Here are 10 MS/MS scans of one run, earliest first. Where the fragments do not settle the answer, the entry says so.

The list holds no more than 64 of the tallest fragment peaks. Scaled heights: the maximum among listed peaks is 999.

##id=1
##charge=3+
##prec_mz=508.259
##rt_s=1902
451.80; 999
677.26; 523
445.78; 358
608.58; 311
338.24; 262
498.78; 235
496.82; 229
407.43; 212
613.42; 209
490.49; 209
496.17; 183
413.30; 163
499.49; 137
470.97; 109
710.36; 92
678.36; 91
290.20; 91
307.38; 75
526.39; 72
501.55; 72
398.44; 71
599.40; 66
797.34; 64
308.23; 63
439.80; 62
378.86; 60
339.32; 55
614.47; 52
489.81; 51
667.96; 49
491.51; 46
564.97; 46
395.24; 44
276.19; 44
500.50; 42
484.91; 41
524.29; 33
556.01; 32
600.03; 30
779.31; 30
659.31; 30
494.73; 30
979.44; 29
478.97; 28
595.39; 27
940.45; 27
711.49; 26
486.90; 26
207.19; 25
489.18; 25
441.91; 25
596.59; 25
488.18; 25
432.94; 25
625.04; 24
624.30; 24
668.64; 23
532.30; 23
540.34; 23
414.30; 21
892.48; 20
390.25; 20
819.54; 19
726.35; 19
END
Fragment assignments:
276.19 y2
413.30 y3
207.19 y3²⁺
526.39 y4
613.42 y5
407.43 y7²⁺
564.97 y10²⁺
608.58 y11²⁺
677.26 y12²⁺
451.80 y12³⁺
524.29 b5
710.36 b7
797.34 b8
499.49 b10²⁺
445.78 y12-H2O³⁺
290.20 b3-H2O
892.48 b9-H2O
490.49 b10-H2O²⁺
414.30 y3 M+1
614.47 y5 M+1
711.49 b7 M+1
Candidate: AVHSEADSLSLHTR
Match probability: 0.99
Modified residues: none
Molecular formula: C63H103N21O23
Theoretical neutral mass: 1521.7536 Da
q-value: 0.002
Observed mass: 1521.755 Da

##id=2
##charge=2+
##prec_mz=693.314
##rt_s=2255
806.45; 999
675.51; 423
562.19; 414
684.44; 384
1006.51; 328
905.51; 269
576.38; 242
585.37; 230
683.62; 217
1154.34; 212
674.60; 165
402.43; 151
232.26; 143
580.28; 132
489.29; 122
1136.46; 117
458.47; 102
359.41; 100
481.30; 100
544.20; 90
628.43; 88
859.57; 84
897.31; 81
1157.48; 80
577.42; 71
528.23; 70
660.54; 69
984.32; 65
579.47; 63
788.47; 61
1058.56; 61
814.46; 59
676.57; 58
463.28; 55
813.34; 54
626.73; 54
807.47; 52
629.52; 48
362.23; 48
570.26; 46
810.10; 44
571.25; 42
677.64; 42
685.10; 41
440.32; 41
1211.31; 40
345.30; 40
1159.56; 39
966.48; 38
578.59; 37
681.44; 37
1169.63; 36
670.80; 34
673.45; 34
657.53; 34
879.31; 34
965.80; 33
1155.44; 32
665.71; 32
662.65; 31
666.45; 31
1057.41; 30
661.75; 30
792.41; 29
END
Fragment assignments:
232.26 y2
345.30 y3
402.43 y4
489.29 y5
576.38 y6
806.45 y8
905.51 y9
1006.51 y10
1169.63 y11
585.37 y11²⁺
481.30 b4
580.28 b5
897.31 b8
984.32 b9
673.45 y7-H2O
788.47 y8-H2O
362.23 b3-H2O
463.28 b4-H2O
562.19 b5-H2O
792.41 b7-H2O
879.31 b8-H2O
966.48 b9-H2O
1136.46 b11-H2O
684.44 precursor-H2O²⁺
577.42 y6 M+1
807.47 y8 M+1
Candidate: DTYTVDDSSGLGR
Match probability: 0.99
Modified residues: none
Molecular formula: C56H88N16O25
Theoretical neutral mass: 1384.6107 Da
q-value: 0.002
Observed mass: 1384.613 Da

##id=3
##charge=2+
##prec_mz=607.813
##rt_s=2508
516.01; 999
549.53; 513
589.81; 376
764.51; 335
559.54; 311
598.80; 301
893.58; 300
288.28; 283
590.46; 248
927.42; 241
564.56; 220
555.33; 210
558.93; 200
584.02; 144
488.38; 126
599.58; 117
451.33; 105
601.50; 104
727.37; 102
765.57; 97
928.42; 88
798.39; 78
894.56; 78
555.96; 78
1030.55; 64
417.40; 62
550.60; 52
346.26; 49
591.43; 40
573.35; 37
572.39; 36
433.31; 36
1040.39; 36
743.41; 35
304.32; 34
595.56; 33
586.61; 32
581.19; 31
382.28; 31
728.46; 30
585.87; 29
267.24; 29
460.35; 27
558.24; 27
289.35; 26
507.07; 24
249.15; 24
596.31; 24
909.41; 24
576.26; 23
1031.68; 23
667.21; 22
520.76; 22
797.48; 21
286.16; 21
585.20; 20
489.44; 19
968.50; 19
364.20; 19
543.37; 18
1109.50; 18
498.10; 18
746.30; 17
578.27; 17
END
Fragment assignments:
288.28 y2
417.40 y3
488.38 y4
601.50 y5
764.51 y6
893.58 y7
1030.55 y8
516.01 y8²⁺
559.54 y9²⁺
451.33 b4
727.37 b6
798.39 b7
927.42 b8
304.32 b3-H2O
433.31 b4-H2O
909.41 b8-H2O
598.80 precursor-H2O²⁺
489.44 y4 M+1
728.46 b6 M+1
765.57 y6 M+1
894.56 y7 M+1
928.42 b8 M+1
1031.68 y8 M+1
Candidate: PSHEYIAELR
Match probability: 0.99
Modified residues: none
Molecular formula: C54H83N15O17
Theoretical neutral mass: 1213.6091 Da
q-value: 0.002
Taxon: Magallana gigas
Observed mass: 1213.611 Da

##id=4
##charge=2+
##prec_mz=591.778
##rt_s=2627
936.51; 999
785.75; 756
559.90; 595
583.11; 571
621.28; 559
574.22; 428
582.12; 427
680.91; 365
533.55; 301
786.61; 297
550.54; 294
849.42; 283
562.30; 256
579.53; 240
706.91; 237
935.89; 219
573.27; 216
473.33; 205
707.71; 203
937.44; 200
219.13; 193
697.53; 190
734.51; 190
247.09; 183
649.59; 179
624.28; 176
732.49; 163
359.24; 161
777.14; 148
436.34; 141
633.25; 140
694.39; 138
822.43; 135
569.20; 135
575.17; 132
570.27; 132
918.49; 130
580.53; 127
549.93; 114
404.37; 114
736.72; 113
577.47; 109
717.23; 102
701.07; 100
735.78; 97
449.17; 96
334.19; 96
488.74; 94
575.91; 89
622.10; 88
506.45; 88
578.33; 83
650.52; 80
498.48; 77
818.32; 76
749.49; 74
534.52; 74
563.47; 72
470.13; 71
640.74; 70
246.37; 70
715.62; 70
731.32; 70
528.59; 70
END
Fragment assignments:
436.34 y3
621.28 y5
734.51 y6
849.42 y7
936.51 y8
247.09 b2
334.19 b3
449.17 b4
562.30 b5
633.25 b6
818.32 b8
918.49 y8-H2O
219.13 a2
583.11 precursor-H2O²⁺
563.47 b5 M+1
622.10 y5 M+1
937.44 y8 M+1
Candidate: M[Oxidation]VSDIANAW[Dioxidation]K
Match probability: 0.90
Modified residues: oxidation on M1 and dioxidation on W9
Molecular formula: C50H79N13O18S
Theoretical neutral mass: 1181.5387 Da
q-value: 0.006
Taxon: Magallana gigas
Observed mass: 1181.541 Da

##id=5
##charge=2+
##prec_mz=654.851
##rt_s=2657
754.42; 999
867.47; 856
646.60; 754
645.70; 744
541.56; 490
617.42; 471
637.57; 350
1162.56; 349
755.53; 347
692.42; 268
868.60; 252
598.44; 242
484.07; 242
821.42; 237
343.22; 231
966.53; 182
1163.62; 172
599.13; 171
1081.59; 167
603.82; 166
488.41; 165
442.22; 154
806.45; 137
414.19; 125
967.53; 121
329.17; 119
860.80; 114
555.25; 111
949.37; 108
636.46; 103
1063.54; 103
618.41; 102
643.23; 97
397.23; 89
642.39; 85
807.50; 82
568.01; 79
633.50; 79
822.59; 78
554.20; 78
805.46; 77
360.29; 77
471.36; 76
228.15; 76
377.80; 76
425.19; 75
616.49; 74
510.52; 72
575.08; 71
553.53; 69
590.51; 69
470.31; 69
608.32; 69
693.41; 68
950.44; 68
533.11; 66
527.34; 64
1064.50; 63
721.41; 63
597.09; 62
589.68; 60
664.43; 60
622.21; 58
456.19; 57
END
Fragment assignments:
360.29 y3
488.41 y4
617.42 y5
754.42 y6
377.80 y6²⁺
867.47 y7
966.53 y8
484.07 y8²⁺
1081.59 y9
541.56 y9²⁺
598.44 y10²⁺
343.22 b3
442.22 b4
555.25 b5
692.42 b6
821.42 b7
949.37 b8
1063.54 b9
1162.56 b10
470.31 y4-H2O
471.36 y4-NH3
425.19 b4-NH3
414.19 a4
527.34 a5
664.43 a6
645.70 precursor-H2O²⁺
618.41 y5 M+1
693.41 b6 M+1
755.53 y6 M+1
822.59 b7 M+1
868.60 y7 M+1
950.44 b8 M+1
967.53 y8 M+1
1163.62 b10 M+1
Candidate: LNDVLHEQNVK
Match probability: 0.99
Modified residues: none
Molecular formula: C56H93N17O19
Theoretical neutral mass: 1307.6834 Da
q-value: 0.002
Observed mass: 1307.687 Da

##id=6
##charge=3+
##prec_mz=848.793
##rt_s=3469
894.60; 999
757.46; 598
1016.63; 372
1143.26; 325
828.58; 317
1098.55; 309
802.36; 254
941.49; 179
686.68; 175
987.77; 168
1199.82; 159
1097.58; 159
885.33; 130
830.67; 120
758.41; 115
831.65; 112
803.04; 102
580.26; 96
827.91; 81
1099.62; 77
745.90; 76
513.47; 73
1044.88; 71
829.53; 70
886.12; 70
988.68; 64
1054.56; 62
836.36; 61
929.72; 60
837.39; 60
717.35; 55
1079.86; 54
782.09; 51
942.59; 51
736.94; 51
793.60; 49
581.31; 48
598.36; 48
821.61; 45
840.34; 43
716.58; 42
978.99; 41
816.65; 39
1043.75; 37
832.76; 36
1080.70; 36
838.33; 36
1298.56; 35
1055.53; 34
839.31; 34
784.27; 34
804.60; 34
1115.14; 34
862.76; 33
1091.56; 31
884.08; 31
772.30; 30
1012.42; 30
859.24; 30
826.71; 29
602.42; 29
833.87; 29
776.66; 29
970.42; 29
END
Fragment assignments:
513.47 y5
757.46 y7
828.58 y8
941.49 y9
745.90 b13²⁺
802.36 b14²⁺
859.24 b15²⁺
894.60 b16²⁺
1016.63 b18²⁺
1143.26 b21²⁺
1199.82 b22²⁺
758.41 y7 M+1
829.53 y8 M+1
942.59 y9 M+1
Candidate: LM[Dioxidation]PVKQEVDMSSLILAPM[Oxidation]PGVLK
Match probability: 0.40
Not ruled out: LMPVKQEVDM[Dioxidation]SSLILAPM[Oxidation]PGVLK, probability 0.35
Observed mass: 2543.357 Da

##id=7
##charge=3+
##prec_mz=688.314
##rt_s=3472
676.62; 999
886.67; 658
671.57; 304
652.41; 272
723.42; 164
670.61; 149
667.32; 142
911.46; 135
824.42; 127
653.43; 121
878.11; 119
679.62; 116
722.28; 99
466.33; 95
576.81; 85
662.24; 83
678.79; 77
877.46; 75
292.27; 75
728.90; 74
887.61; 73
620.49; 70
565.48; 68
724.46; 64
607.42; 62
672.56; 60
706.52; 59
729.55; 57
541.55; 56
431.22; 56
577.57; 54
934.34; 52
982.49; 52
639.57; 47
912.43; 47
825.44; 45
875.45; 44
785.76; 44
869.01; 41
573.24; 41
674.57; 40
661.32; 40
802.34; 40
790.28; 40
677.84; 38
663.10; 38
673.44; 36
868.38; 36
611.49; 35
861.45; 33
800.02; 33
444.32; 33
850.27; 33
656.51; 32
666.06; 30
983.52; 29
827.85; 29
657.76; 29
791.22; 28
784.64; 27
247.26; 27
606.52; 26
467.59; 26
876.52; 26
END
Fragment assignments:
466.33 y3
652.41 y4
723.42 y5
824.42 y6
911.46 y7
982.49 y8
565.48 y9²⁺
671.57 y11²⁺
728.90 y12²⁺
886.67 y15²⁺
292.27 b2
607.42 b5
722.28 b6
576.81 b10²⁺
620.49 b11²⁺
653.43 y4 M+1
724.46 y5 M+1
825.44 y6 M+1
912.43 y7 M+1
983.52 y8 M+1
Candidate: YKPAFDPDM[Oxidation]ASTAWTW[Dioxidation]K
Match probability: 0.80
Not ruled out: YKPAFDPDM[Oxidation]ASTAW[Dioxidation]TWK, probability 0.10
Observed mass: 2061.920 Da

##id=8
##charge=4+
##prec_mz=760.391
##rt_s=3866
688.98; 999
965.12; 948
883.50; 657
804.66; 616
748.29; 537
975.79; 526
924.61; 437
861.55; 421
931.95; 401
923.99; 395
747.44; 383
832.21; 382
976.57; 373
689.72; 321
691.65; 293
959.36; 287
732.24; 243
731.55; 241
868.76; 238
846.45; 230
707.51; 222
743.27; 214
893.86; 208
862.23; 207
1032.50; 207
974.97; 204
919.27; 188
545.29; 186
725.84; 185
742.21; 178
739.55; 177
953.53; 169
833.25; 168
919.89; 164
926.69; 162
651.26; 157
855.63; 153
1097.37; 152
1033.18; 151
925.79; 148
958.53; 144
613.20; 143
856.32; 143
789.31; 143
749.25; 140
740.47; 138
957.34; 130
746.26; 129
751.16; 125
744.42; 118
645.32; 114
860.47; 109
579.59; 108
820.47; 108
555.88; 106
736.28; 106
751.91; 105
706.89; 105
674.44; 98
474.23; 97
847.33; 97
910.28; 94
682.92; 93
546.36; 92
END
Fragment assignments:
474.23 y4
674.44 y6
731.55 y7
846.45 y8
975.79 y9
953.53 b8
691.65 b12²⁺
748.29 b13²⁺
804.66 b14²⁺
868.76 b16²⁺
919.27 b17²⁺
688.98 b19³⁺
1097.37 b20²⁺
931.95 b26³⁺
847.33 y8 M+1
Candidate: FRGHLDNISNNLLIGATNIEN[Deamidated]GEANNVK
Match probability: 0.55
Not ruled out: FRGHLDNISN[Deamidated]NLLIGATNIENGEANNVK, probability 0.10; FRGHLDNISNN[Deamidated]LLIGATNIENGEANNVK, probability 0.10; FRGHLDN[Deamidated]ISNNLLIGATNIENGEANNVK, probability 0.05
Observed mass: 3037.535 Da

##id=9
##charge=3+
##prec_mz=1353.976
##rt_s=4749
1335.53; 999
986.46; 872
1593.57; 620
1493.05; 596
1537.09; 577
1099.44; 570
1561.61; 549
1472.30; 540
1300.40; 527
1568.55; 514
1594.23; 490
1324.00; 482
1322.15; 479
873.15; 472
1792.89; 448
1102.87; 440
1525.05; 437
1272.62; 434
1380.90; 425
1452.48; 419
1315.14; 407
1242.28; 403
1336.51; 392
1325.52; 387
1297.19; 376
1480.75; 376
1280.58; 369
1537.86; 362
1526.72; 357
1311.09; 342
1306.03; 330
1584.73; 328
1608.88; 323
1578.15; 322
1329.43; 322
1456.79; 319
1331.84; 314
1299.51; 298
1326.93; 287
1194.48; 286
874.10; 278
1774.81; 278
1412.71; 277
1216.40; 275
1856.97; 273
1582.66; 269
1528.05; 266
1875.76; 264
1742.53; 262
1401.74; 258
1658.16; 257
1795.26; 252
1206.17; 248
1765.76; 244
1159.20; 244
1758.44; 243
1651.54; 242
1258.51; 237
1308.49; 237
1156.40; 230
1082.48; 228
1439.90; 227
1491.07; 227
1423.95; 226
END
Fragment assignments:
873.15 y7
986.46 y8
1099.44 y9
1299.51 y11
1325.52 y23²⁺
1439.90 y25²⁺
1280.58 b11
1875.76 b16
1102.87 b19²⁺
1159.20 b20²⁺
1258.51 b22²⁺
1315.14 b23²⁺
1380.90 b24²⁺
1423.95 b25²⁺
1480.75 b26²⁺
1537.09 b27²⁺
1593.57 b28²⁺
1774.81 b31²⁺
1082.48 y9-NH3
1412.71 y12-H2O
1528.05 b27-H2O²⁺
1765.76 b31-H2O²⁺
1194.48 b21²⁺ or y10-H2O
874.10 y7 M+1
Candidate: PEPEHM[Oxidation]EEGEVETFAFQAEIAQLMSLIINTFYSNK with an M+1 precursor
Match probability: 0.80
Observed mass: 4058.906 Da (M+1 peak)

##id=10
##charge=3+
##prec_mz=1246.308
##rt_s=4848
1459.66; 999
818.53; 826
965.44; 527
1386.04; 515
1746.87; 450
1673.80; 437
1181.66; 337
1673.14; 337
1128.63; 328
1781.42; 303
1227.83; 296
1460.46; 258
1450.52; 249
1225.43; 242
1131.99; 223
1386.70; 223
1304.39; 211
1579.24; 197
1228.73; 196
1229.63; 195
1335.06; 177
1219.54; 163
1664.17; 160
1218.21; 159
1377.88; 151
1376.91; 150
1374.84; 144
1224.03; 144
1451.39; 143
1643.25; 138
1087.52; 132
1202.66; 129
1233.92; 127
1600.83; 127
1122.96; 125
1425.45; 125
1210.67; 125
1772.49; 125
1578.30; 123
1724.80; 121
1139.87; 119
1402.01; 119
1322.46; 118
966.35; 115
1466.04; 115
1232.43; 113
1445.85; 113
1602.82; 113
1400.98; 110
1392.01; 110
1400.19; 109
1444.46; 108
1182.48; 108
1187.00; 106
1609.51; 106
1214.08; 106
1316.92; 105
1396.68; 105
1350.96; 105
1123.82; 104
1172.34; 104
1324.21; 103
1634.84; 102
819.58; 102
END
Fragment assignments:
818.53 y7
965.44 y8
1128.63 y9
1374.84 y11
1131.99 b21²⁺
1181.66 b22²⁺
1386.04 b25²⁺
1459.66 b26²⁺
1609.51 b29²⁺
1673.80 b30²⁺
1746.87 b31²⁺
819.58 y7 M+1
966.35 y8 M+1
Candidate: TIDVDAIVNVIDSAEKFVYVAVMDYFPTTQFPK with an M+1 precursor
Match probability: 0.90
Modified residues: none
Molecular formula: C174H263N37O52S
Theoretical neutral mass: 3734.8794 Da
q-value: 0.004
Taxon: Magallana gigas
Observed mass: 3735.902 Da (M+1 peak)

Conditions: Derived from Magallana gigas. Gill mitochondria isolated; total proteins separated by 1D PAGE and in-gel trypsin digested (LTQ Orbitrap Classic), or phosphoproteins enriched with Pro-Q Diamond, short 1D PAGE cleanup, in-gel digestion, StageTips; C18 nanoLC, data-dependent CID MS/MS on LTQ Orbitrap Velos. Sample details: material: gill mitochondria. Digestion enzyme: trypsin. The fragmentation method was CID. Fragment tolerance: 0.5 m/z.